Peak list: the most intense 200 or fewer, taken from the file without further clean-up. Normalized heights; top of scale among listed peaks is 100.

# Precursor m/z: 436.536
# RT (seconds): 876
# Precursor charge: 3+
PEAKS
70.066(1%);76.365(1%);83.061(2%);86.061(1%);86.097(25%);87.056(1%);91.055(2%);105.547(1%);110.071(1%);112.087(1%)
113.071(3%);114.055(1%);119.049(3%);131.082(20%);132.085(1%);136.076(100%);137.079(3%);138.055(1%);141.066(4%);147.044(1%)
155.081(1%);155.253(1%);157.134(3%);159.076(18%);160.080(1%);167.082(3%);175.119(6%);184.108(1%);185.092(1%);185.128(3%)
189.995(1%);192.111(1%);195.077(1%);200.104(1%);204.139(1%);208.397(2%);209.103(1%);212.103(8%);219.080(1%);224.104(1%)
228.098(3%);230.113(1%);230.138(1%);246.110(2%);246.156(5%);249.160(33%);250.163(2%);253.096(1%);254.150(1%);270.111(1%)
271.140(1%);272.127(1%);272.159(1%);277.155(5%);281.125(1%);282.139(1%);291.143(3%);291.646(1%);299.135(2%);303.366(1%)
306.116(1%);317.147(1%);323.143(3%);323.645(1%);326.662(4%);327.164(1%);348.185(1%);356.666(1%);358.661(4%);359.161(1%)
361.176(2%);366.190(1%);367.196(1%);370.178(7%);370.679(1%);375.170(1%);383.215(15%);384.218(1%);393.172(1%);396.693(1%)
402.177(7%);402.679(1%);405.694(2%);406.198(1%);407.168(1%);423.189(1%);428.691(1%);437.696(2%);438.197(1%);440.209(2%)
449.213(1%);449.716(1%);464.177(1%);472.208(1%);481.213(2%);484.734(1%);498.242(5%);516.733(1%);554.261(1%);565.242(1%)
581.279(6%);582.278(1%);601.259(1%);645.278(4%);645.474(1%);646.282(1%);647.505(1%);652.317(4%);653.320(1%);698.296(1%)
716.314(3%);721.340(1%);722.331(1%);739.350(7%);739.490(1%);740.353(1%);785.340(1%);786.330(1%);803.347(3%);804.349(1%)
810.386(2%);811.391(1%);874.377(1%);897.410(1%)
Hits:
1) (+42.01)-VC(+57.02)PVSENPHAR | 0.85
Mods: acetylation on the N-terminus and carbamidomethylation on C2; Monoisotopic mass: 1306.6088 Da; Explained intensity: 10%; Cleavages seen: 4 of 10; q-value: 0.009; Protein match: Uncharacterized protein (A0ABI7VUN8); Residues: 2-12; Protein's organism: Felis catus; Stretches of unproven order: V1-V4, S5-P8
Identified fragments: 383.215 y3, 175.119 y1, 498.242 b4, 246.156 y2, 405.694 y7 2+, 810.386 y7, 384.218 y3 M+1, 87.056 immonium N, 110.071 immonium H, 396.693 y7-H2O 2+, 112.087 immonium R-NH3, 406.198 y7 2+ M+1, 366.190 y3-NH3, 70.066 immonium P, 192.111 y3 2+, 811.391 y7 M+1

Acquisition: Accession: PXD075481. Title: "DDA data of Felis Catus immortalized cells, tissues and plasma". The analysed material came from Felis catus. Proteins were subjected to digestion with trypsin. Instrument: Q Exactive HF (fragmentation by HCD).